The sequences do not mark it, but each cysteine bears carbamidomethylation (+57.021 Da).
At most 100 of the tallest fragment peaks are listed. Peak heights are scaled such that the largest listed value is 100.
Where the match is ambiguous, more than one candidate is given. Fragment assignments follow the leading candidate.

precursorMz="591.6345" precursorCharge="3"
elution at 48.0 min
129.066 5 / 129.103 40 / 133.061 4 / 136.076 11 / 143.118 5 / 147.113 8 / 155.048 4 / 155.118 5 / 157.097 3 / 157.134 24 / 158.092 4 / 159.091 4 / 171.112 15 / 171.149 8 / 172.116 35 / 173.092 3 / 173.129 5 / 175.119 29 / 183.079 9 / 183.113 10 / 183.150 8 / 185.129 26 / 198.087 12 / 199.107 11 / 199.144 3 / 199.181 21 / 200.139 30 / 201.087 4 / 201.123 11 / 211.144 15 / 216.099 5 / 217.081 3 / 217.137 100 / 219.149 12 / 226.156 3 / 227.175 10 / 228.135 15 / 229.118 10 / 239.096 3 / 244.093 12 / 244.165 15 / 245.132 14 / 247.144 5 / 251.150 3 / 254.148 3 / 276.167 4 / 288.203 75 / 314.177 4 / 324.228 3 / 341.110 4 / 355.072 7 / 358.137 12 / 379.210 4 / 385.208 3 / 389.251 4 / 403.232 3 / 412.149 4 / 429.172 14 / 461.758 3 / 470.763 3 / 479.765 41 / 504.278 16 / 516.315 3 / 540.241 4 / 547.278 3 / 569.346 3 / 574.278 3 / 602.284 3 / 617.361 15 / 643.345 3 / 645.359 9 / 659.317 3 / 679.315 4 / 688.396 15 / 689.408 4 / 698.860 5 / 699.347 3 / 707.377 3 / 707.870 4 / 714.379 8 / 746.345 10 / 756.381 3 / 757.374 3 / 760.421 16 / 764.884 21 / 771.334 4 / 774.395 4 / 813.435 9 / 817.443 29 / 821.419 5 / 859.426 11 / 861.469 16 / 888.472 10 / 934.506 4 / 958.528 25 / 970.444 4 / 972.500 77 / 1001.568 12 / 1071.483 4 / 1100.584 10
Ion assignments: y1-NH3 158.092, y1 175.119, a2 217.137, b2 245.132, y2 288.203, y5-H2O++ 314.177, internal-DQN 358.137, y3 403.232, internal-DQNA 429.172, y4 516.315, y11++ 643.345, y5 645.359, y12-NH3++ 698.860, y12++ 707.377, y6-H2O 756.381, y6-NH3 757.374, y13++ 764.884, y6 774.395, y14++ 821.419, y8 972.500, y9 1100.584
First choice: MLDQNAKPTEEIDLR (confidence 0.99)
PTMs: none
Precursor mass error: +2.4 ppm
Backbone bonds with an ion: 12 of 14
Measured neutral mass: 1771.882 Da
Order not fixed by the main ion series: N5-A6, P8-T9

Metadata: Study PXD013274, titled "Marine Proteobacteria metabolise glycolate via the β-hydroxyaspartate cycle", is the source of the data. Sample species: Paracoccus denitrificans PD1222. The sample: strain: PD1222; material: cells; time: mid-exponential phase; extract: SDS lysate, tryptic peptides (SP3). Digestion of the proteins employed trypsin. Measured on Q Exactive.